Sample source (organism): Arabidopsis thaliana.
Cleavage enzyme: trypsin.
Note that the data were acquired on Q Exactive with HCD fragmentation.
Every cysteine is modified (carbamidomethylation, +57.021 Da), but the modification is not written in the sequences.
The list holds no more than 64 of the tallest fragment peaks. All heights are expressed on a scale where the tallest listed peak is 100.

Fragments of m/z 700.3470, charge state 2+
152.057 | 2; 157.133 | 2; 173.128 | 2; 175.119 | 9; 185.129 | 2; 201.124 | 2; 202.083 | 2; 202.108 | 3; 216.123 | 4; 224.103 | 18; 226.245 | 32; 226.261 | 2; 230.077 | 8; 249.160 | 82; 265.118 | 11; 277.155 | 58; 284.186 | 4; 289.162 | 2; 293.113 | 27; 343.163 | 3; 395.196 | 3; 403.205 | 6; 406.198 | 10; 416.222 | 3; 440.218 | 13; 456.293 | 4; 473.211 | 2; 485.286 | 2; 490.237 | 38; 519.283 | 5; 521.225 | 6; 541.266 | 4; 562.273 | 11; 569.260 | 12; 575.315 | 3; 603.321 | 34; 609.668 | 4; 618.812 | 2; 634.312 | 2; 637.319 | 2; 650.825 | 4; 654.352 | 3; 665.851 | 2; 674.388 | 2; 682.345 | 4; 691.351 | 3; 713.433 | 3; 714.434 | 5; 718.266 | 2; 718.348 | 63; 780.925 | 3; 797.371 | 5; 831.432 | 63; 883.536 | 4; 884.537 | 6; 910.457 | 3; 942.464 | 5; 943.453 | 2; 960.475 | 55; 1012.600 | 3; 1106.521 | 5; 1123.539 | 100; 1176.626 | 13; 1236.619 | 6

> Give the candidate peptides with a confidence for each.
{"YLYELDISNNR": "confident, 99%"}

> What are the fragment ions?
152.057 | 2 unassigned; 157.133 | 2 unassigned; 173.128 | 2 int IS-CO; 175.119 | 9 y1; 185.129 | 2 unassigned; 201.124 | 2 int IS; 202.083 | 2 int SN; 202.108 | 3 unassigned; 216.123 | 4 unassigned; 224.103 | 18 unassigned; 226.245 | 32 unassigned; 226.261 | 2 unassigned; 230.077 | 8 unassigned; 249.160 | 82 a2; 265.118 | 11 int YE-CO; 277.155 | 58 b2; 284.186 | 4 unassigned; 289.162 | 2 y2; 293.113 | 27 int YE; 343.163 | 3 unassigned; 395.196 | 3 unassigned; 403.205 | 6 y3; 406.198 | 10 int LYE; 416.222 | 3 y7 2+; 440.218 | 13 b3; 456.293 | 4 unassigned; 473.211 | 2 y4-NH3; 485.286 | 2 unassigned; 490.237 | 38 y4; 519.283 | 5 int LYEL; 521.225 | 6 int YELD; 541.266 | 4 a4; 562.273 | 11 y9 2+; 569.260 | 12 b4; 575.315 | 3 unassigned; 603.321 | 34 y5; 609.668 | 4 unassigned; 618.812 | 2 y10 2+; 634.312 | 2 unassigned; 637.319 | 2 unassigned; 650.825 | 4 unassigned; 654.352 | 3 a5; 665.851 | 2 unassigned; 674.388 | 2 unassigned; 682.345 | 4 b5; 691.351 | 3 unassigned; 713.433 | 3 unassigned; 714.434 | 5 unassigned; 718.266 | 2 unassigned; 718.348 | 63 y6; 780.925 | 3 unassigned; 797.371 | 5 b6; 831.432 | 63 y7; 883.536 | 4 unassigned; 884.537 | 6 unassigned; 910.457 | 3 b7; 942.464 | 5 y8-H2O; 943.453 | 2 y8-NH3; 960.475 | 55 y8; 1012.600 | 3 unassigned; 1106.521 | 5 y9-NH3; 1123.539 | 100 y9; 1176.626 | 13 unassigned; 1236.619 | 6 y10

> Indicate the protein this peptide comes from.
Uncharacterized protein At4g06744 (At4g06744, Q8W3M4), residues 143 to 153.

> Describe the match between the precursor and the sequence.
That is an error of +1.1 ppm, since the calculated m/z is 700.3462.

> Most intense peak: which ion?
It is y9 at m/z 1123.539: the last 9 residues (YELDISNNR), charge 1+.

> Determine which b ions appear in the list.
b2, b3, b4, b5, b6 and b7.